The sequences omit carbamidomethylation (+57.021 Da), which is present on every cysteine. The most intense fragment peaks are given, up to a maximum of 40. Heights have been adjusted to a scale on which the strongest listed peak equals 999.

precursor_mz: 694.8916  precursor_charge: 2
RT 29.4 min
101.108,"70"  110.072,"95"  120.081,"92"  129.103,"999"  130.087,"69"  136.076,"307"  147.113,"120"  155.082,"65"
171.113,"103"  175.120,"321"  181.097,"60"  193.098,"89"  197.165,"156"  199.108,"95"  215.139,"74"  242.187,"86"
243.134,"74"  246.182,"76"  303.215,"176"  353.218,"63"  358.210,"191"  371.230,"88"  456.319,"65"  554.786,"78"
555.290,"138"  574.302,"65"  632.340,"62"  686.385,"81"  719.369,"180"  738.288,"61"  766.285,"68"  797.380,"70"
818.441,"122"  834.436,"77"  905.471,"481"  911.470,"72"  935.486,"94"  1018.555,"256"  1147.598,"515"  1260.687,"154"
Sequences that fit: {"KIEISVSEAEKR": 0.99}
Calculated mass: 1387.7671 Da
Mass error: +1.1 ppm
Taxon: Homo sapiens
Order not shown by the fragments: E8-E10
Assignments:
175.120	y1
303.215	y2
632.340	y5
719.369	y6
818.441	y7
905.471	y8
1018.555	y9
1147.598	y10
574.302	y10++
1260.687	y11
242.187	b2
371.230	b3
353.218	b3-H2O
101.108	a1
686.385	precursor-NH3++
215.139	int IE-CO
243.134	int IE

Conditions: Origin (species): Homo sapiens. Recorded for this sample: material: liver tissue; method: LC-MS/MS, Q Exactive HF. Protein cleavage by trypsin. Fragmentation technique: HCD.